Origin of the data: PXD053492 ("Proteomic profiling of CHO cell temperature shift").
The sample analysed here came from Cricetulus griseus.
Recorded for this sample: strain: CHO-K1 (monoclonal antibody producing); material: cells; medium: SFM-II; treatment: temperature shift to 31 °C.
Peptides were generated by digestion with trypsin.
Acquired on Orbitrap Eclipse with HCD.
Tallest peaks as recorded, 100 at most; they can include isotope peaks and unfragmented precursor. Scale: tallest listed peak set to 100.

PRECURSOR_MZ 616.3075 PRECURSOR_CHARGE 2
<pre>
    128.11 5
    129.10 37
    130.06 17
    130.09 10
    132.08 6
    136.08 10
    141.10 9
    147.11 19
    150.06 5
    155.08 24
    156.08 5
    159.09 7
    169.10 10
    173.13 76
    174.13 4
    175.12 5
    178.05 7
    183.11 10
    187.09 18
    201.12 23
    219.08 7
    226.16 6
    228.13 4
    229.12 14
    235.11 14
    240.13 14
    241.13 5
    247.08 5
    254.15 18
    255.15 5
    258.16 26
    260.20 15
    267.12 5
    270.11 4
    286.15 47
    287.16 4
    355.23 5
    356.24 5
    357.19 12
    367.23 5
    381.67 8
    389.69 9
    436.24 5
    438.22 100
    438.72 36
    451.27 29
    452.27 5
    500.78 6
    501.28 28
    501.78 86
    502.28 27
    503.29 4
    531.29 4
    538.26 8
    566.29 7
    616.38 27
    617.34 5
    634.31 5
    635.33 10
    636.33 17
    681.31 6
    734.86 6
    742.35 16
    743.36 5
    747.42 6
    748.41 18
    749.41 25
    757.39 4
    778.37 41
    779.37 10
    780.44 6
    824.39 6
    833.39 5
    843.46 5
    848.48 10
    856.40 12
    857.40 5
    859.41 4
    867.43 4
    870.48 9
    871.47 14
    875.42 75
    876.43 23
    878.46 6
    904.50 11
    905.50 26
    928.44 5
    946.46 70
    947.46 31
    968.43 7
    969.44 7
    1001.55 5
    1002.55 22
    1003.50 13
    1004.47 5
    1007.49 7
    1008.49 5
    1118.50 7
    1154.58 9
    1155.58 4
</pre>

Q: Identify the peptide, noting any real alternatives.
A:
  VWAPPDDYRL [99%]

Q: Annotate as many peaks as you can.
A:
y7++	438.22
y7	875.42
y8	946.46
b2	286.15
y6	778.37
y7++ 13C	438.72
y8 13C	947.46
y3	451.27
a2	258.16
y7 13C	876.43
b3	357.19
imm(Y)	136.08
y6 13C	779.37
y6++	389.69
imm(W)	159.09
y4	566.29
y3 13C	452.27
y8-H2O	928.44
b2 13C	287.16